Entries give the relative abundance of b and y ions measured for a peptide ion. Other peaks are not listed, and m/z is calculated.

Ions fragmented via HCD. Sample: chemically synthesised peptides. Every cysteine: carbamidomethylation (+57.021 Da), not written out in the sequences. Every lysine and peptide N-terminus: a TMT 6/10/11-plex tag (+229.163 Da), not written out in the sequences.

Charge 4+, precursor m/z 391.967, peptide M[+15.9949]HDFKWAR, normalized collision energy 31
175.119,42 <y1>
246.156,15 <y2>
257.636,15 <b2²⁺>
315.149,21 <b3²⁺>
377.206,10 <b1>
378.544,3 <b5³⁺>
395.250,62 <y4²⁺>
396.887,10 <y7³⁺>
432.235,38 <y3>
468.784,100 <y5²⁺>
514.265,4 <b2>
526.298,97 <y6²⁺>
567.312,2 <b5²⁺>
594.827,5 <y7²⁺>
629.291,2 <b3>

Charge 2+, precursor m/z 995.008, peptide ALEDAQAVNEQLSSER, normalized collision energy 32
175.119,36 <y1>
301.207,57 <b1>
304.162,4 <y2>
391.194,7 <y3>
414.291,32 <b2>
478.226,12 <y4>
543.334,33 <b3>
591.310,8 <y5>
658.361,100 <b4>
719.368,21 <y6>
729.398,19 <b5>
848.411,6 <y7>
857.457,32 <b6>
928.494,32 <b7>
962.454,19 <y8>
1027.562,24 <b8>
1061.522,13 <y9>
1132.559,18 <y10>
1141.605,7 <b9>
1260.618,10 <y11>
1270.648,9 <b10>
1331.655,44 <y12>
1398.706,5 <b11>
1446.682,14 <y13>
1511.790,3 <b12>
1575.724,10 <y14>
1688.809,9 <y15>
1814.897,5 <b15>

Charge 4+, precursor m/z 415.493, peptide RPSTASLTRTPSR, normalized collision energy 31
175.119,4 <y1>
193.639,2 <b1²⁺>
359.204,5 <y3>
400.573,4 <b9³⁺>
415.240,11 <b6²⁺>
415.746,100 <y7²⁺>
434.256,2 <b10³⁺>
459.262,5 <y8²⁺>
460.251,4 <y4>
471.782,3 <b7²⁺>
494.780,5 <y9²⁺>
495.618,2 <b12³⁺>
522.306,2 <b8²⁺>
545.304,3 <y10²⁺>
588.820,1 <y11²⁺>
637.347,3 <y12²⁺>

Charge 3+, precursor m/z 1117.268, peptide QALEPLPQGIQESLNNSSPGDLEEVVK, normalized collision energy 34
358.229,11 <b1>
376.276,48 <y1>
429.266,14 <b2>
475.344,33 <y2>
542.350,26 <b3>
574.413,19 <y3>
607.845,8 <y9²⁺>
671.393,75 <b4>
703.455,20 <y4>
768.445,18 <b5>
832.498,16 <y5>
881.529,100 <b6>
945.582,19 <y6>
1060.609,5 <y7>
1106.641,14 <b8>
1117.630,86 <y8>
1163.662,14 <b9>
1214.683,62 <y9>
1276.746,18 <b10>
1301.715,15 <y10>
1388.747,12 <y11>
1404.805,5 <b11>
1502.790,5 <y12>
1533.847,5 <b12>
1616.833,6 <y13>
1620.879,3 <b13>
1733.964,2 <b14>
1816.949,2 <y15>

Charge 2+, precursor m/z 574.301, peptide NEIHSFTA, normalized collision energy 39
191.103,18 <y2>
338.177,3 <y6²⁺>
344.213,10 <b1>
362.203,84 <b4²⁺>
405.719,56 <b5²⁺>
473.256,94 <b2>
479.253,4 <b6²⁺>
529.777,1 <b7²⁺>
562.262,1 <y5>
586.340,100 <b3>
723.399,9 <b4>
810.431,2 <b5>

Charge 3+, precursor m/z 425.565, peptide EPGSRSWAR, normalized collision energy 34
175.119,27 <y1>
246.156,7 <y2>
260.137,1 <y4²⁺>
338.188,2 <y5²⁺>
359.213,53 <b1>
378.714,12 <b5²⁺>
381.704,2 <y6²⁺>
410.215,2 <y7²⁺>
422.230,6 <b6²⁺>
432.235,10 <y3>
456.266,2 <b2>
458.741,100 <y8²⁺>
513.287,12 <b3>
515.269,15 <b7²⁺>
519.267,22 <y4>
550.788,22 <b8²⁺>
600.319,4 <b4>

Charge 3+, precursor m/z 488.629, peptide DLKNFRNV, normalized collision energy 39
118.086,5 <y1>
232.129,8 <y2>
345.197,57 <b1>
388.230,5 <y3>
408.273,68 <b3²⁺>
458.281,11 <b2>
465.295,100 <b4²⁺>
503.803,5 <y6²⁺>
535.299,6 <y4>
538.829,33 <b5²⁺>
560.345,30 <y7²⁺>
616.879,2 <b6²⁺>
649.342,4 <y5>